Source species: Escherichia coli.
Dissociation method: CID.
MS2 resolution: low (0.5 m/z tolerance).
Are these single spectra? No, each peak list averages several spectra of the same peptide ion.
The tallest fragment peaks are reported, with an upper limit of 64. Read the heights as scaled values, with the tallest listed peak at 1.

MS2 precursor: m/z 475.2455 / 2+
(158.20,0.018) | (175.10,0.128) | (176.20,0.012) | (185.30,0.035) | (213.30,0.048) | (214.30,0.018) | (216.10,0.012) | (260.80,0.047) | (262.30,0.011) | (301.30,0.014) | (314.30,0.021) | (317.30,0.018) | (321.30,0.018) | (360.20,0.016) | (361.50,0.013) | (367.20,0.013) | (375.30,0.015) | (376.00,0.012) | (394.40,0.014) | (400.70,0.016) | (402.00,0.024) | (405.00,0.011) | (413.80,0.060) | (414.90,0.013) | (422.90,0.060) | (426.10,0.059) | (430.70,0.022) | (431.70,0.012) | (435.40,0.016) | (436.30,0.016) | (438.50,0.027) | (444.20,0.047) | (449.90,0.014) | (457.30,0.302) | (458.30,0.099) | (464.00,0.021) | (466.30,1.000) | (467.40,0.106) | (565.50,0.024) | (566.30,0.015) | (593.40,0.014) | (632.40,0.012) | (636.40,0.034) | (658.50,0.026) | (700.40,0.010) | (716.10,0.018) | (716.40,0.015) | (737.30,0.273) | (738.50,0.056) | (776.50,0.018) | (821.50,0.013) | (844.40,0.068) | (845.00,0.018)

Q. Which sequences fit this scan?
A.
1. VLTADESKS (99%)

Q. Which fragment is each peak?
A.
185.30 → a(2)
213.30 → b(2)
314.30 → b(3)
422.90 → b(8)^2
466.30 → prec-18^2
636.40 → y(6)
737.30 → y(7)
844.40 → b(8)

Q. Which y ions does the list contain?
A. y6 and y7.

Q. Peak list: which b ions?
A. b2, b3 and b8.

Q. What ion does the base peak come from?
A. m/z 466.30: prec-18^2, the whole peptide after loss of water.

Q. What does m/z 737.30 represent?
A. m/z 737.30 is due to y(7), that is, the last 7 residues (TADESKS), charge 1+.